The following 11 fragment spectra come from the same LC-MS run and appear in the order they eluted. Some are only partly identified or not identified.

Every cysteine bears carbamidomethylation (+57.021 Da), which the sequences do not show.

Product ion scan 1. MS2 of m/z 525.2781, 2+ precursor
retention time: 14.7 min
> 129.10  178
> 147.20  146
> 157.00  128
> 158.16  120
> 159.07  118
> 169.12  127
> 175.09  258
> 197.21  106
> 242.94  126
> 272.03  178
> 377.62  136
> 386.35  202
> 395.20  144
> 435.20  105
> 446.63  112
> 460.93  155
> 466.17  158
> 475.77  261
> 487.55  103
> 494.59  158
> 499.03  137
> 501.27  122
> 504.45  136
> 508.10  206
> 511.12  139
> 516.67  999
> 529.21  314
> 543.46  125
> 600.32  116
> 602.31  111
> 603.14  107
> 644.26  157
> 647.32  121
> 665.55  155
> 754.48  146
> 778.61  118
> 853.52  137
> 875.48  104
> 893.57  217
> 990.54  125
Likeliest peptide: RDIYVGGGGR
Est. probability: 85%
PTMs: none
Precursor error: +0.2 ppm
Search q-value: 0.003
Observed mass: 1048.542 Da
Interpreted peaks:
- a1, 129.10
- y1, 175.09
- b2, 272.03
- p-H2O(2+), 516.67
- b5, 647.32
- y7, 665.55
- y8, 778.61
- b9, 875.48
- y9, 893.57

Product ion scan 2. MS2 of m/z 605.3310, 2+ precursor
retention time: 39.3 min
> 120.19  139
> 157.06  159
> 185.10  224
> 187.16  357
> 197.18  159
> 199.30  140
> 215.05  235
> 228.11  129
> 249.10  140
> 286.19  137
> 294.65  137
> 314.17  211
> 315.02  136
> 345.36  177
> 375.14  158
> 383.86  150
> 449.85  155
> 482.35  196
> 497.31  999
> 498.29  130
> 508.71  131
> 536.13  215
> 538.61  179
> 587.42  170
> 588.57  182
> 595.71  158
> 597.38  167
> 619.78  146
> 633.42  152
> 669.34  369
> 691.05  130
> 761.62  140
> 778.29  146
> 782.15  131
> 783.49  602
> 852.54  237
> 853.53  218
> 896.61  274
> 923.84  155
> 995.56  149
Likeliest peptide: no confident match
Observed mass: 1208.647 Da

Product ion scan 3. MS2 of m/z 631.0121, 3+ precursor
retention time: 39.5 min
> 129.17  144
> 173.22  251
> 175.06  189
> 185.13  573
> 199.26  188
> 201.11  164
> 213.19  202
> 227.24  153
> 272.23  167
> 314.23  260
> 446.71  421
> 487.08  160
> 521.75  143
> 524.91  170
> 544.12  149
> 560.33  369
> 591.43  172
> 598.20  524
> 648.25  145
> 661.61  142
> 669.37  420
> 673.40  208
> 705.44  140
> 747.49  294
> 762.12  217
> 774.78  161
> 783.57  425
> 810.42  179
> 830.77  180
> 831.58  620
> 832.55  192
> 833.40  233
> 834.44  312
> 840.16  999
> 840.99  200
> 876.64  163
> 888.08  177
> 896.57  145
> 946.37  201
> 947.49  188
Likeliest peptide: VIIIDRPGYGYSERPR
Est. probability: 90%
PTMs: none
Precursor error: +1.7 ppm
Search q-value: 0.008
Observed mass: 1890.014 Da
Interpreted peaks:
- y1, 175.06
- a2, 185.13
- b2, 213.19
- y2, 272.23
- y11(3+), 446.71
- y14(3+), 560.33
- y10(2+), 591.43
- y15(3+), 598.20
- y11(2+), 669.37
- y13(2+), 783.57
- b14(2+), 810.42
- y14(2+), 840.16
- y15(2+), 896.57

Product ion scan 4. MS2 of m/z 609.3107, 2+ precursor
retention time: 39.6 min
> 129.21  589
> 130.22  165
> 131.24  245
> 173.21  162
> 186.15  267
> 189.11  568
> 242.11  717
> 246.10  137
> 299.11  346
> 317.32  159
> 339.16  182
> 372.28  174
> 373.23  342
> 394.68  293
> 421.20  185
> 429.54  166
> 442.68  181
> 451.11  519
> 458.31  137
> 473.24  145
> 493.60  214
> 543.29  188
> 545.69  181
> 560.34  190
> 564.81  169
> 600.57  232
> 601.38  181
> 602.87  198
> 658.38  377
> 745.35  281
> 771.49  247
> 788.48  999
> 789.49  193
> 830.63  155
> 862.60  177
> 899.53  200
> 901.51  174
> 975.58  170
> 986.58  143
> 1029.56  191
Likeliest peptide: no confident match
Observed mass: 1216.607 Da

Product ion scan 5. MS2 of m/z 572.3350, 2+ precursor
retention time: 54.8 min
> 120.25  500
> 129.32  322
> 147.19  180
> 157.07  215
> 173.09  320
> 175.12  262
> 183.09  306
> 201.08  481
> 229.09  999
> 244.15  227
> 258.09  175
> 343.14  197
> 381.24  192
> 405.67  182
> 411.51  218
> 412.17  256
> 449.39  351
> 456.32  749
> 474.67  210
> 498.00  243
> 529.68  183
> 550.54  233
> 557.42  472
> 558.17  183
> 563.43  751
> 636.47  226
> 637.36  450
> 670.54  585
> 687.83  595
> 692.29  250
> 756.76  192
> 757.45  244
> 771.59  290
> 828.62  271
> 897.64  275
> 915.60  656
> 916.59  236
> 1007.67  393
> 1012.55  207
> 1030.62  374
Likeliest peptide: LDSGTLTPVLK
Est. probability: 99%
PTMs: none
Precursor error: +0.7 ppm
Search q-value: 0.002
Organism: Methylorubrum extorquens
Observed mass: 1142.655 Da
Interpreted peaks:
- y1, 147.19
- a2, 201.08
- b2, 229.09
- y4, 456.32
- y5, 557.42
- p-H2O(2+), 563.43
- y6, 670.54
- a8, 757.45
- y7, 771.59
- y8, 828.62
- y9-H2O, 897.64
- y9, 915.60
- y9 isotope, 916.59
- y10-H2O, 1012.55
- y10, 1030.62

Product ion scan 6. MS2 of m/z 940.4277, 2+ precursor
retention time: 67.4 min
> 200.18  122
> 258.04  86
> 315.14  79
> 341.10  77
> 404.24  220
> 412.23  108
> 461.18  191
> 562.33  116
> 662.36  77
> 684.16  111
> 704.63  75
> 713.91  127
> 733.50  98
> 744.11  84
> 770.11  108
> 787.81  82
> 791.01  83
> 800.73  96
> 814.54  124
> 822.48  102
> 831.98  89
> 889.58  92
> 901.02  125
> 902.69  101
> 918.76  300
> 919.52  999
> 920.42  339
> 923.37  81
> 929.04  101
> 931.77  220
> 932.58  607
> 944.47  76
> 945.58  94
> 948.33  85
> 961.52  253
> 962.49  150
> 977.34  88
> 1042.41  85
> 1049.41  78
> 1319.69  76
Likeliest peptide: none found
Observed mass: 1878.841 Da

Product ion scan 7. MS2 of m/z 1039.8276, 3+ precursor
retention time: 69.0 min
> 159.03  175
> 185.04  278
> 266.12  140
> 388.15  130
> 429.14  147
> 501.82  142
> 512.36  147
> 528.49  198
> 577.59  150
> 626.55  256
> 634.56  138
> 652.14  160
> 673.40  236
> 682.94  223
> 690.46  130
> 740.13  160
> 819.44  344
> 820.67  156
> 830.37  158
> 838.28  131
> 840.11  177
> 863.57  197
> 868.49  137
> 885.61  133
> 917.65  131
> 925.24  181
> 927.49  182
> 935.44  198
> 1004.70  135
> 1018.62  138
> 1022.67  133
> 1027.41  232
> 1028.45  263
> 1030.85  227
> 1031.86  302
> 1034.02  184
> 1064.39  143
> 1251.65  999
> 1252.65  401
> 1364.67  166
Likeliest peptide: not identified
Observed mass: 3116.461 Da

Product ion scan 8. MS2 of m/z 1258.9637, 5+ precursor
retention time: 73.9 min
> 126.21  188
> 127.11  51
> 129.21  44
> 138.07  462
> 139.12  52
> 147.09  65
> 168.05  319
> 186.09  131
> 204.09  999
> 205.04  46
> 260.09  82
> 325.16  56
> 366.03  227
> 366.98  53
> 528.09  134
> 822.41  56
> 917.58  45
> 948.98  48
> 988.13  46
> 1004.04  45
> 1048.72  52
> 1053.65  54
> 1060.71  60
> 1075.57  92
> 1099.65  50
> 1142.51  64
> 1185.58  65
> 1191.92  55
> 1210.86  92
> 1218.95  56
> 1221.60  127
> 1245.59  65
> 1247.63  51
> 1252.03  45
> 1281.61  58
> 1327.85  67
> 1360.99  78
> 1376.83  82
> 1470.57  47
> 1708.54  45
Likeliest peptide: unidentified
Observed mass: 6289.782 Da

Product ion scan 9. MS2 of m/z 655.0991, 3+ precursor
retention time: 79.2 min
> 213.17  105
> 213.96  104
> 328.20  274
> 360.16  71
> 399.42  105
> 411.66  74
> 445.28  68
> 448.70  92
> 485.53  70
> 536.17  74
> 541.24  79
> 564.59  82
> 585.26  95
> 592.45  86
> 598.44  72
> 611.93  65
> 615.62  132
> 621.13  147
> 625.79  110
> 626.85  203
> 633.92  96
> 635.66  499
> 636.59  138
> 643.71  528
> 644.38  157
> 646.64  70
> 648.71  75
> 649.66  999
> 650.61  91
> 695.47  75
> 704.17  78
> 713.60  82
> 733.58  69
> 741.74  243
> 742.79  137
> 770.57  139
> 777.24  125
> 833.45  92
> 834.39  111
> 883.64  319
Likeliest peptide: unidentified
Observed mass: 1962.275 Da

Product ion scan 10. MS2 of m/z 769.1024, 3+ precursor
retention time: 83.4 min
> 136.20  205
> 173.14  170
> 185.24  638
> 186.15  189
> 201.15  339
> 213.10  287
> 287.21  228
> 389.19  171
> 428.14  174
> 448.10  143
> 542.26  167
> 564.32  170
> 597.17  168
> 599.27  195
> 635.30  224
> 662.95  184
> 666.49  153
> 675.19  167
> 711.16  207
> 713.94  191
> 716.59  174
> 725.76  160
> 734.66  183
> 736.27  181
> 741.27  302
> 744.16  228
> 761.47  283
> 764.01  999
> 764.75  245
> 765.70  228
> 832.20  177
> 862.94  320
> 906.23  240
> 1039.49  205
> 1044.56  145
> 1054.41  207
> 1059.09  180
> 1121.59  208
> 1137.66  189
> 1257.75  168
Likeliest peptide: none found
Observed mass: 2304.285 Da

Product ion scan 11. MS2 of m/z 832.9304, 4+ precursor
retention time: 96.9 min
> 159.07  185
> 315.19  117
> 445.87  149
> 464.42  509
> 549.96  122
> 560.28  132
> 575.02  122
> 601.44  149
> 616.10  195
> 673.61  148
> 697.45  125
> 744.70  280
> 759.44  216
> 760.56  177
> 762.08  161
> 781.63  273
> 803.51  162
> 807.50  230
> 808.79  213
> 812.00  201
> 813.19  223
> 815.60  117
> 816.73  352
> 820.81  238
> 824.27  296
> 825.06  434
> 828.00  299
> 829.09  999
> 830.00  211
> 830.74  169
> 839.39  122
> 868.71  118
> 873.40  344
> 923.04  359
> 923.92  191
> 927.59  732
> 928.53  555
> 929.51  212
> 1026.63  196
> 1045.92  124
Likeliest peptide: no confident match
Observed mass: 3327.692 Da

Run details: The specimen is from Methylorubrum extorquens PA1. Experimental condition: strain: PA1; material: bacterial cells; setting: in planta (Arabidopsis thaliana phyllosphere). Enzyme used for proteolysis: trypsin. The instrument was Orbitrap Fusion, and the fragmentation method was HCD. Fragments were measured at unit resolution, so match them within 0.5 m/z.